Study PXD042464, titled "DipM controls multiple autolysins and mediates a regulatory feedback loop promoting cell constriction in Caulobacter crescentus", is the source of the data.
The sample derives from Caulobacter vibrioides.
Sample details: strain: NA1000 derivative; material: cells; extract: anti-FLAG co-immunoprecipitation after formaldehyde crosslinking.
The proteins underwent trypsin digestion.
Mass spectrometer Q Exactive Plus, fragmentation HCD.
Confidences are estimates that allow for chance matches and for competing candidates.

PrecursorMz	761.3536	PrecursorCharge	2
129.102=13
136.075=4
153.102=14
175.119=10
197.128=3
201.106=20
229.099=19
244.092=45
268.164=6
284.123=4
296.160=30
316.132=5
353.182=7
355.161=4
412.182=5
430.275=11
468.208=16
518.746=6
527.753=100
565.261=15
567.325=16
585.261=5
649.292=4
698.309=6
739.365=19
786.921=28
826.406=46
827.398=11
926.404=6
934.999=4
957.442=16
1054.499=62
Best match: [Gln->pyro-Glu]-QLAGDPMSGDTYRK [99%]
PTMs: cyclisation to pyroglutamate on the N-terminus | Monoisotopic mass: 1520.6929 Da | Precursor mass error: -0.2 ppm | Matched intensity: 81% | Backbone bonds with an ion: 8 of 13 | Residues whose order the peaks leave open: Q1-L2, G9-D10, T11-K14
Assignments:
| m/z | ion |
|---|---|
| 129.10 | y1-H2O+ |
| 136.08 | immonium Y |
| 197.13 | a2+ |
| 201.11 | PM-CO internal |
| 229.10 | PM internal |
| 244.09 | AGD internal |
| 268.16 | a3+ |
| 296.16 | b3+ |
| 316.13 | PMS internal |
| 353.18 | b4+ |
| 468.21 | b5+ |
| 518.75 | y9-H2O++ |
| 527.75 | y9++ |
| 565.26 | b6+ |
| 567.33 | y4+ |
| 585.26 | y10++ |
| 649.29 | y12++ |
| 739.37 | y6+ |
| 826.41 | y7+ |
| 957.44 | y8+ |
| 1054.50 | y9+ |